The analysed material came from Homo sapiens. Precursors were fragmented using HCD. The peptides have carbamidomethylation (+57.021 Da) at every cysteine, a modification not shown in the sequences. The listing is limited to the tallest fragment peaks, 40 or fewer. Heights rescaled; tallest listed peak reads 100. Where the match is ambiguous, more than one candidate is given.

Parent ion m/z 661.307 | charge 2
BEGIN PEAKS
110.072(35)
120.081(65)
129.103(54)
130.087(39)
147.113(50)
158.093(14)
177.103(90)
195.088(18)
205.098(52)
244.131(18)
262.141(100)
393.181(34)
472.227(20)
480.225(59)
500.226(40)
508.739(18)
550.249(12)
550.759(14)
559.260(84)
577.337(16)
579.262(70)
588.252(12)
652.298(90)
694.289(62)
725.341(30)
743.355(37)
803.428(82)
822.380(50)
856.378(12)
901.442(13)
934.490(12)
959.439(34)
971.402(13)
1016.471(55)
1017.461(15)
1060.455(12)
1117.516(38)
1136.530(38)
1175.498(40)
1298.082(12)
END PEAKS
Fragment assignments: 147.113 (y1) | 262.141 (y2) | 393.181 (y3) | 579.262 (y4) | 694.289 (y5) | 822.380 (y6) | 959.439 (y7) | 480.225 (y7(2+)) | 1016.471 (y8) | 508.739 (y8(2+)) | 1117.516 (y9) | 559.260 (y9(2+)) | 205.098 (b2) | 500.226 (b5) | 743.355 (b7) | 1175.498 (b10) | 588.252 (b10(2+)) | 129.103 (y1-H2O) | 130.087 (y1-NH3) | 244.131 (y2-H2O) | 550.249 (y9-H2O(2+)) | 725.341 (b7-H2O) | 177.103 (a2) | 652.298 (parent-H2O(2+)) | 195.088 (int GH) | 110.072 (H immonium) | 120.081 (F immonium)
Candidate: GFTGHKDWMDK (confident)
Calculated monoisotopic mass: 1320.5921 Da; Backbone bonds with an ion: 9 of 10; Species: Homo sapiens; Measured neutral mass: 1320.599 Da; Residues the ladder does not order: G1-F2